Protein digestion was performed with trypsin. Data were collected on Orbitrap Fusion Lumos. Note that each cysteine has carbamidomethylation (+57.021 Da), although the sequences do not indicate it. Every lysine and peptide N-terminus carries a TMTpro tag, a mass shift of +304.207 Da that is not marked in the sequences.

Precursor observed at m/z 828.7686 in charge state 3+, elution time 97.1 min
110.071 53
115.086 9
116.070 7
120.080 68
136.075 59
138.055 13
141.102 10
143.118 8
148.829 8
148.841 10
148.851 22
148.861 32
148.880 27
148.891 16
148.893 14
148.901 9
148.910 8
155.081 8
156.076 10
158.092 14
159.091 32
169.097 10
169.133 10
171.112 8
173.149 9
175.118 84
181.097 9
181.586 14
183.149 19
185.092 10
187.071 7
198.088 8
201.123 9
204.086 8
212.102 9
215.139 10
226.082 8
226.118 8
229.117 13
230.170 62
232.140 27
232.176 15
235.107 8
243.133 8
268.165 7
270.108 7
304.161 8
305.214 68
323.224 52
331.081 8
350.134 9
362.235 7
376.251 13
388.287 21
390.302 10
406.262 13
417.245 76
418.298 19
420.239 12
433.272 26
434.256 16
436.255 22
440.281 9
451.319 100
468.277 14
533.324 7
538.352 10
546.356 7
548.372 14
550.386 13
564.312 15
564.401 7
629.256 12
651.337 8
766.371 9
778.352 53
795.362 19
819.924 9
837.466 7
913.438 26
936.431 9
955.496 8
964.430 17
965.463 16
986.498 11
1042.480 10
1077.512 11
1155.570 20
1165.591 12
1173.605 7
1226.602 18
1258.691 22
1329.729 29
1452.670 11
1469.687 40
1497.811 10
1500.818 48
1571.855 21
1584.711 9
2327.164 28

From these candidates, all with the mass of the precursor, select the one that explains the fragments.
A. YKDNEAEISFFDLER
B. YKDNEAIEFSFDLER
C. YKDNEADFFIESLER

YKDNEAIEFSFDLER, candidate B.

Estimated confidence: secure
Fragment annotation: 175.118 (y1) | 304.161 (y2) | 417.245 (y3) | 766.371 (y6) | 913.438 (y7) | 1042.480 (y8) | 1155.570 (y9) | 1226.602 (y10) | 1469.687 (y12) | 1584.711 (y13) | 468.277 (b1) | 1258.691 (b5) | 1329.729 (b6) | 1571.855 (b8) | 158.092 (y1-17) | 1452.670 (y12-17) | 440.281 (a1) | 350.134 (internal-SFD) | 120.080 (imm F) | 136.075 (imm Y) | 305.214 (whole tag)